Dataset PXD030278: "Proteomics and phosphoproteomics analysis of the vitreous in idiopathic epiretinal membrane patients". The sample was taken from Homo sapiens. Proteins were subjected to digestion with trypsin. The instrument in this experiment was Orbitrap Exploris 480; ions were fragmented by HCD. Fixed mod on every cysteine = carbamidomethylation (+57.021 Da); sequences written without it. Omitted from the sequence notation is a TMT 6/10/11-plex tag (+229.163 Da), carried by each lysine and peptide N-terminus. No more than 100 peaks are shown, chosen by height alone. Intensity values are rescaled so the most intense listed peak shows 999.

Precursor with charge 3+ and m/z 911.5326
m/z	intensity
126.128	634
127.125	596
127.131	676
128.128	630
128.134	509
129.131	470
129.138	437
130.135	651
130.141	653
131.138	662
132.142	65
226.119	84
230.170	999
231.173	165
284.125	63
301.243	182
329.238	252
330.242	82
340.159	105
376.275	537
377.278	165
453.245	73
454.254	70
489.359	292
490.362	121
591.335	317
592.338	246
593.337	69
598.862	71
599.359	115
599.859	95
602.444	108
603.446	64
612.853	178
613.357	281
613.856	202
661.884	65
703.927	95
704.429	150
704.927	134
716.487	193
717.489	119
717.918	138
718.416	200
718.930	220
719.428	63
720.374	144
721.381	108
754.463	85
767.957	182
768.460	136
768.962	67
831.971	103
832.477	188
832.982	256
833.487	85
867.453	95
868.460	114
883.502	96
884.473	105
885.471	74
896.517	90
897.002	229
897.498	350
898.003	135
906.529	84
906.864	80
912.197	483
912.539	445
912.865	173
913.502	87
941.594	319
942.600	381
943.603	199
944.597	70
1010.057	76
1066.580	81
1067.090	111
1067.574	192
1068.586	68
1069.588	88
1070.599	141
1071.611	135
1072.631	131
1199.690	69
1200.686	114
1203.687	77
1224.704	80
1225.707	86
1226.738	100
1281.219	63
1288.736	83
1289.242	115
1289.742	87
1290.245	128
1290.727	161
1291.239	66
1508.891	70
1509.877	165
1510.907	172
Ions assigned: 126.128: reporter ion | 127.125: reporter ion | 127.131: reporter ion | 128.128: reporter ion | 128.134: reporter ion | 129.131: reporter ion | 129.138: reporter ion | 130.135: reporter ion | 130.141: reporter ion | 131.138: reporter ion | 132.142: reporter ion iso1 | 230.170: whole tag | 231.173: whole tag iso1 | 301.243: a1 | 329.238: b1 | 330.242: b1 iso1 | 340.159: internal-PQN | 376.275: y1 | 377.278: y1 iso1 | 453.245: internal-PQNL | 489.359: y2 | 490.362: y2 iso1 | 591.335: b3 | 592.338: b3 iso1 | 593.337: b3 iso2 | 602.444: y3 | 603.446: y3 iso1 | 612.853: b6^2+ | 716.487: y4 | 717.489: y4 iso1 | 717.918: b8^2+ | 718.416: b8^2+ iso1 | 720.374: b4 | 721.381: b4 iso1 | 831.971: b10^2+ | 832.477: b10^2+ iso1 | 832.982: b10^2+ iso2 | 833.487: b10^2+ iso3 | 867.453: b5 | 941.594: y6 | 942.600: y6 iso1 | 943.603: y6 iso2 | 1199.690: y8 | 1224.704: b6 | 1225.707: b6 iso1 | 1508.891: y11
Likeliest peptide: VFDEFKPLVEEPQNLIK
Estimated confidence: 0.99
Backbone bonds with an ion: 13 of 16
Protein match: Albumin (ALB, P02768)
Taxon: Homo sapiens
Order taken from the database: F2-D3, P7-L8, P12-Q13